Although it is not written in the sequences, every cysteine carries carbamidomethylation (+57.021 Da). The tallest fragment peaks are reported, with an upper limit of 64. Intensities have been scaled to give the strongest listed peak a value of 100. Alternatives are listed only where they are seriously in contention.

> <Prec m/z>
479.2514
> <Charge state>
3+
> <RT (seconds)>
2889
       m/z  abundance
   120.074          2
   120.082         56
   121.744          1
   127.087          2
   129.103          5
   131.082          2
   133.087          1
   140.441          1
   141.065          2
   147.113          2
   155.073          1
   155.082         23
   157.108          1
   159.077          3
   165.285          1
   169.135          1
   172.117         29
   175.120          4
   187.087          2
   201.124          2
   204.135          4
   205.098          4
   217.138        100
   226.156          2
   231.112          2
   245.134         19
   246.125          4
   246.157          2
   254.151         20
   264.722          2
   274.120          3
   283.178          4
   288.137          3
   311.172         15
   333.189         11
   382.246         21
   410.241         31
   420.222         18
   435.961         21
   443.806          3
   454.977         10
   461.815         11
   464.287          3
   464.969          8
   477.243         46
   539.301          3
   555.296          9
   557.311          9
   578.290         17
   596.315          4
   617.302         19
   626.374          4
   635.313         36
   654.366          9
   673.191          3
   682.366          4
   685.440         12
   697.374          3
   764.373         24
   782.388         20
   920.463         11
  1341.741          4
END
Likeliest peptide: MLPGVGVFGTGSSAR (confident, 99%)
PTMs: none
Elemental formula: C62H102N18O19S
Calculated monoisotopic mass: 1434.7289 Da
Precursor mass error: +2.4 ppm
Explained intensity: 74%
Protein match: Glucose-fructose oxidoreductase domain-containing protein 2 (GFOD2, Q3B7J2)
Residues: 3-17
Neutral mass: 1434.732 Da
Peak identities: 175.120 = y1 | 246.157 = y2 | 333.189 = y3 | 420.222 = y4 | 477.243 = y5 | 578.290 = y6 | 635.313 = y7 | 782.388 = y8 | 596.315 = y13 2+ | 245.134 = b2 | 555.296 = b6 | 654.366 = b7 | 157.108 = y1-H2O | 617.302 = y7-H2O | 764.373 = y8-H2O | 920.463 = y10-H2O | 217.138 = a2 | 626.374 = a7 | 127.087 = PG-CO internal | 131.082 = GT-CO internal | 141.065 = GT-H2O internal | 155.082 = PG internal | 159.077 = GT internal | 205.098 = FG internal | 254.151 = PGV internal | 311.172 = PGVG internal | 410.241 = PGVGV internal | 557.311 = PGVGVF internal | 120.082 = imm(F)

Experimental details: Species sampled: Homo sapiens. The sample was digested using trypsin. Fragmentation | HCD.